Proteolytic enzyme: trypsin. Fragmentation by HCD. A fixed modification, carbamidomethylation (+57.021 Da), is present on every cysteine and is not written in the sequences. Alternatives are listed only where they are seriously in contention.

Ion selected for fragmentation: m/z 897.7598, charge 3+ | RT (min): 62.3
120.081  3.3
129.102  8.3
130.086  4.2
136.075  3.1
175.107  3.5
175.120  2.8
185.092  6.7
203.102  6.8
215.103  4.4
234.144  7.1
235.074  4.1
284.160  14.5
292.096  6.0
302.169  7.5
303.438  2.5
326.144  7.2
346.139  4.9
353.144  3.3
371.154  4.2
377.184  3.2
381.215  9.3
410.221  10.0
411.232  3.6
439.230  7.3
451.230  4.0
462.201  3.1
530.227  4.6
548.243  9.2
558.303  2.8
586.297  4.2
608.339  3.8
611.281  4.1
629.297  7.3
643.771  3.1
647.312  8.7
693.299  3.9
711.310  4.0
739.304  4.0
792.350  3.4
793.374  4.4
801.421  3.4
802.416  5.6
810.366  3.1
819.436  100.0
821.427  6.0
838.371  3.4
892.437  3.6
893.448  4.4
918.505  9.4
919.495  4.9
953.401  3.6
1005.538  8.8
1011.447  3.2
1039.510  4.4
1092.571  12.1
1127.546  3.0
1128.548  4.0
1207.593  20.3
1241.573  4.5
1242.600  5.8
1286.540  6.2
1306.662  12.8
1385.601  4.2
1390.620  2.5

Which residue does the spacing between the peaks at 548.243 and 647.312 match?
The gap comes to 99.069. The residue that fits is valine (V), residue mass 99.068.

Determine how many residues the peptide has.
Residue count: 25.

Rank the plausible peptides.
{"TTVMDVYNSM[Oxidation]AGVVDSSVPNNLFSK": "99%"}

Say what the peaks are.
mz,ion
234.14,y2
381.22,y3
608.34,y5
819.44,y7
410.22,y7^2
918.51,y8
1005.54,y9
1092.57,y10
1207.59,y11
1306.66,y12
203.10,b2
302.17,b3
548.24,b5
647.31,b6
810.37,b7
1011.45,b9
1286.54,b12
1385.60,b13
129.10,y1-18
130.09,y1-17
801.42,y7-18
802.42,y7-17
185.09,b2-18
284.16,b3-18
530.23,b5-18
629.30,b6-18
175.11,a2
215.10,internal-DV
235.07,internal-SM[Oxidation]
326.14,internal-PNN
377.18,internal-VYN
439.23,internal-PNNL
586.30,internal-PNNLF
120.08,Imm-F
136.08,Imm-Y